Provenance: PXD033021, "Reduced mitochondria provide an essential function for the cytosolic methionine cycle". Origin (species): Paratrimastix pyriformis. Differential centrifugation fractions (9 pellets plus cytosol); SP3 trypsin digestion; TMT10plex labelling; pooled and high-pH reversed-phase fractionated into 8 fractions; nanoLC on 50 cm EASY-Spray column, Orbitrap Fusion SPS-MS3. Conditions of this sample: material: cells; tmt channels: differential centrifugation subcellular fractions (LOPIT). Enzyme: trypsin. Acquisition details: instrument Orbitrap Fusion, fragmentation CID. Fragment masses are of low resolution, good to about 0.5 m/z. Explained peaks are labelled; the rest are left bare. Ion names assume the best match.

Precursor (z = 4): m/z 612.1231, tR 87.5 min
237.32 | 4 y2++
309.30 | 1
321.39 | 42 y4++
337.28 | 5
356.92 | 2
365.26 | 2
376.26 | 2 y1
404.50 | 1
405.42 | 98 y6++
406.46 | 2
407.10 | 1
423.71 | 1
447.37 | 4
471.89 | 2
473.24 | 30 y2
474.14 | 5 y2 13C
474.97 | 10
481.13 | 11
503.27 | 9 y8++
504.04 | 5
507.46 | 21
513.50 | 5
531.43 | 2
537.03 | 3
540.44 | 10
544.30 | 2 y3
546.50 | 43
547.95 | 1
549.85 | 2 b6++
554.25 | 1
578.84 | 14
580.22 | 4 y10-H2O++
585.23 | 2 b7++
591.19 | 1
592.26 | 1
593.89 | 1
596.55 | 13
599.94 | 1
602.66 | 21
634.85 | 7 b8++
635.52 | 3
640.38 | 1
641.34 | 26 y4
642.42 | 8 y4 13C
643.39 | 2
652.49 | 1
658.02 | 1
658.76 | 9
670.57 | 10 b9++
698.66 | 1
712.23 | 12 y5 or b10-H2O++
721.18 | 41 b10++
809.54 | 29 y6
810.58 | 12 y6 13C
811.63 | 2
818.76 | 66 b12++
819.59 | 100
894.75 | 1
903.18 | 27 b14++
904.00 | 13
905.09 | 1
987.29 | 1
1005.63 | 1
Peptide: [TMT6plex]-K[TMT6plex]EVPADAVATPVPAPAPK[TMT6plex] 99%
Modifications: a TMT 6/10/11-plex tag on the N-terminus, a TMT 6/10/11-plex tag on K1 and a TMT 6/10/11-plex tag on K18
Chemical formula: C104[13C]12H192N23[15N]3O30
Calculated mass: 2444.4611 Da
Precursor mass error: +0.9 ppm
Neutral mass: 2444.463 Da